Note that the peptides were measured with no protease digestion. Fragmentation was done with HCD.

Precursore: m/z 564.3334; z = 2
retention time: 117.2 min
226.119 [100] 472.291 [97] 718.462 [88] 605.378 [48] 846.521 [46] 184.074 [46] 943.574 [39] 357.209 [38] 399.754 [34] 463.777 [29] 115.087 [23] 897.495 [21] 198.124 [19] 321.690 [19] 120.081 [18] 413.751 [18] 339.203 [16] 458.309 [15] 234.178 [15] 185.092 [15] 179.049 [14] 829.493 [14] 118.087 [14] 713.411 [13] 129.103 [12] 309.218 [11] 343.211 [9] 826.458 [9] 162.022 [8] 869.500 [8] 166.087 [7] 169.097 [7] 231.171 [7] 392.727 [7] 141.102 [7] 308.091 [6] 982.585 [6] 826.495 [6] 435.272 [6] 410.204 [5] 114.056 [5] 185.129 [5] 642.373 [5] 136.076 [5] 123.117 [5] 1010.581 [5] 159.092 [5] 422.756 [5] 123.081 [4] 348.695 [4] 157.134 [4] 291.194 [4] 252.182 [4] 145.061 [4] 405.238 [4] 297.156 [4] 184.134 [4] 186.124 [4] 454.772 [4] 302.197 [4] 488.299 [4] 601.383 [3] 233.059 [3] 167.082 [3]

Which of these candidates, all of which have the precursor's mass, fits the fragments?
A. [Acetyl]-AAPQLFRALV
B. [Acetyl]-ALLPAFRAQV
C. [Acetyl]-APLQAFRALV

Choose A, [Acetyl]-AAPQLFRALV.

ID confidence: almost certain, 99%
Ion assignments: 226.119 = internal-PQ | 472.291 = y8++ | 718.462 = y6+ | 605.378 = y5+ | 846.521 = y7+ | 943.574 = y8+ | 463.777 = y8-NH3++ | 897.495 = b8+ | 198.124 = internal-PQ-CO | 120.081 = imm F | 339.203 = internal-PQL | 458.309 = y4+ | 185.092 = b2+ | 829.493 = y7-NH3+ | 118.087 = y1+ | 713.411 = internal-PQLFRA | 826.458 = b7+ | 869.500 = a8+ | 169.097 = internal-AP | 231.171 = y2+ | 141.102 = internal-AP-CO | 982.585 = a9+ | 410.204 = b4+ | 114.056 = b1+ | 185.129 = internal-AL | 642.373 = internal-PQLFR | 1010.581 = b9+ | 157.134 = internal-AL-CO | 297.156 = internal-APQ | 488.299 = internal-LFRA | 167.082 = b2-H2O+